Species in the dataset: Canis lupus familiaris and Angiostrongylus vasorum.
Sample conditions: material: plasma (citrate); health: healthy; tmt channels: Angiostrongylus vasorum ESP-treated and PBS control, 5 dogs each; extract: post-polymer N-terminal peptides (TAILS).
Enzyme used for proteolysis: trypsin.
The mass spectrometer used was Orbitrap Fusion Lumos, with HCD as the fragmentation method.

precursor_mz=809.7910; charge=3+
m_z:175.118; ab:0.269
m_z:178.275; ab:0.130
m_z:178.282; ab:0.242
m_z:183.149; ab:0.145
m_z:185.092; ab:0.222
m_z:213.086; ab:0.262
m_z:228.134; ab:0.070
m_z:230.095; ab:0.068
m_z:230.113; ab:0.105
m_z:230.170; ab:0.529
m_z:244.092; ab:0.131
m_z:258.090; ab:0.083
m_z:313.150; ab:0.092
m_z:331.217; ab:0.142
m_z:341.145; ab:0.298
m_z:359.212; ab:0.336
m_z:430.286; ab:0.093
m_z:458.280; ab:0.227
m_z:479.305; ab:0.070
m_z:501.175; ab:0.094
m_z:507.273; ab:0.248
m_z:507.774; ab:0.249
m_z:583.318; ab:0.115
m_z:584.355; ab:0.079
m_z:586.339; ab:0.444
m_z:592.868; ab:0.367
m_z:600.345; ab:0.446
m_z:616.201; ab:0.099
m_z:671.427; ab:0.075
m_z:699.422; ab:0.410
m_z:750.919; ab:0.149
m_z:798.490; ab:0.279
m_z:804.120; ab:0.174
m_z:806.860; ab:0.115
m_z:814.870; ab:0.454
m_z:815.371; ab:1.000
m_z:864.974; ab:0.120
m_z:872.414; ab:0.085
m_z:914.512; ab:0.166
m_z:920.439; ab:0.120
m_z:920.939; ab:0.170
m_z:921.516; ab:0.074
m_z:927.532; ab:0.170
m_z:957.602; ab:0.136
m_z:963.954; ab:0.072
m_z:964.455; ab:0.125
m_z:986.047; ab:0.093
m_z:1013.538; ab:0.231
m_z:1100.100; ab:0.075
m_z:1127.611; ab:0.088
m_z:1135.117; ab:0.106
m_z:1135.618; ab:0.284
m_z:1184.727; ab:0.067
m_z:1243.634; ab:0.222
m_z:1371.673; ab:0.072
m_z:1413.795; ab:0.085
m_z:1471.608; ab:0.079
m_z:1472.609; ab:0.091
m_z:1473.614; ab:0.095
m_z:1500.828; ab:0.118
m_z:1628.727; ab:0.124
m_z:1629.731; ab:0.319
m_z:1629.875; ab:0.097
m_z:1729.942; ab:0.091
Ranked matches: {"[TMT6plex]-EVQQVESGGELVK[TMT6plex]PGGSLR": "outside chance"}
Neutral mass: 2426.351 Da
Assigned peaks: y1 (175.118); b1 (359.212); b2 (458.280); b3 (586.339); b13^2 (921.516); a1 (331.217); a2 (430.286); prec-NH3^3 (804.120); cleaved tag (230.170)